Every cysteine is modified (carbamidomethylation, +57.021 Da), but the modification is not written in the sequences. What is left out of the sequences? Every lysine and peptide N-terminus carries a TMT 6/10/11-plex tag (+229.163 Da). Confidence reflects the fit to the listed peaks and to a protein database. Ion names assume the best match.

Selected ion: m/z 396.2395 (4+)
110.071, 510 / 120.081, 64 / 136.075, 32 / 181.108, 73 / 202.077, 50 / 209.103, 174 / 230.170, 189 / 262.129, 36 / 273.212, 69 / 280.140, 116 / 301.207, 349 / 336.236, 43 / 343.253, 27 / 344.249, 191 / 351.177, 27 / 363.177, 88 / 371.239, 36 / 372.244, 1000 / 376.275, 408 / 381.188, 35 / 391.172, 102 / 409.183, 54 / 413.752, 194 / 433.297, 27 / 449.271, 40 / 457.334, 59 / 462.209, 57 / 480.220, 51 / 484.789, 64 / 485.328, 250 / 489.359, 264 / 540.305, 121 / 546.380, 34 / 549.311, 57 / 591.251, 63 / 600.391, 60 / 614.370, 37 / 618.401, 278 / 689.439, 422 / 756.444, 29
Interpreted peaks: 376.275 y1; 489.359 y2; 618.401 y3; 689.439 y4; 413.752 y5++; 449.271 y6++; 484.789 y7++; 549.311 y8++; 301.207 b1; 372.244 b2; 485.328 b3; 614.370 b4; 756.444 b6; 600.391 y3-H2O; 540.305 y8-H2O++; 273.212 a1; 344.249 a2; 457.334 a3; 181.108 int AH-CO; 209.103 int AH; 280.140 int AAH; 351.177 int AAHA; 409.183 int EAAH; 110.071 imm H; 230.170 tag ion
Interpretation: AAIEAAHAELK
Assignment confidence: very high, 99%
Chemical formula: C65[13C]8H122N16[15N]2O20
Calculated mass: 1580.9292 Da
Mass error: -0.2 ppm
Explained intensity: 87%
Backbone bonds with an ion: 10 of 10
Protein match: Chaperone protein DnaK (dnaK, A0A0N0ZVN3)
Neutral mass: 1580.929 Da
Order not fixed by the main ion series: none

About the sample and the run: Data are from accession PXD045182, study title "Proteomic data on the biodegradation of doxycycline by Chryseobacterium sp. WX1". Species of origin: Chryseobacterium sp. P567. A doxycycline-degrading bacterium, Chryseobacterium sp. WX1, was studied to understand the molecular basis of doxycycline degradation. Cells were grown in triplicate in degradation medium with or without doxycycline (50 mg/L) for 24 h, and proteomes were compared by TMT-labelled quantitative proteomics, with the pooled TMT sample fractionated into 14 runs. Conditions of this sample: strain: WX1; material: cells; time: 24 h; medium: doxycycline degradation medium. Peptides were produced with trypsin as the protease. Instrument: Orbitrap Exploris 480; fragmentation: HCD.